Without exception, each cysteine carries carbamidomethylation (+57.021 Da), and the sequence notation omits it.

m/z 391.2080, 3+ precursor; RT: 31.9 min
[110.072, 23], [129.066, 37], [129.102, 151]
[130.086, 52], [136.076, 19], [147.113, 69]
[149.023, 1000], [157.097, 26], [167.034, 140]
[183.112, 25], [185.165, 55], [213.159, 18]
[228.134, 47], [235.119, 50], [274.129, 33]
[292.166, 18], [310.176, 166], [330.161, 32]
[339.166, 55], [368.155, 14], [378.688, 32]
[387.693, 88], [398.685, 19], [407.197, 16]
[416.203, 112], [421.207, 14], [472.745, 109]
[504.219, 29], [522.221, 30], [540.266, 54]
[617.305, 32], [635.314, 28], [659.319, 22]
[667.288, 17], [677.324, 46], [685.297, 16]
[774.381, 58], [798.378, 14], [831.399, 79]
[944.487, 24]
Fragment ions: y1 +K 147.11 | y2 +Y 310.18 | y4 +TE 540.27 | y5 +H 677.32 | y5++ 339.17 | y6 +P 774.38 | y6++ 387.69 | y7 +G 831.40 | y7++ 416.20 | y8 +L 944.49 | y8++ 472.75 | b2 +AG 129.07 | b3 +V 228.13 | y1-H2O 129.10 | y1-NH3 130.09 | y2-H2O 292.17 | y3-H2O 421.21 | y5-H2O 659.32 | y5-H2O++ 330.16 | y6-H2O++ 378.69 | y7-H2O++ 407.20 | int. GV 157.10 | int. VL-CO 185.17 | int. VL 213.16 | int. PH 235.12 | int. HTE 368.16 | immonium H 110.07 | immonium Y 136.08
Potential peptides:
1. AGVLGPHTEYK [near certain, 99%]
Formula: C53H82N14O16
Precursor mass error: -1.0 ppm
Bond coverage: 8 of 10
Measured neutral mass: 1170.602 Da
Order not fixed by the main ion series: A1-G2, T8-E9

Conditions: Species of origin: Homo sapiens. Fragmented by HCD.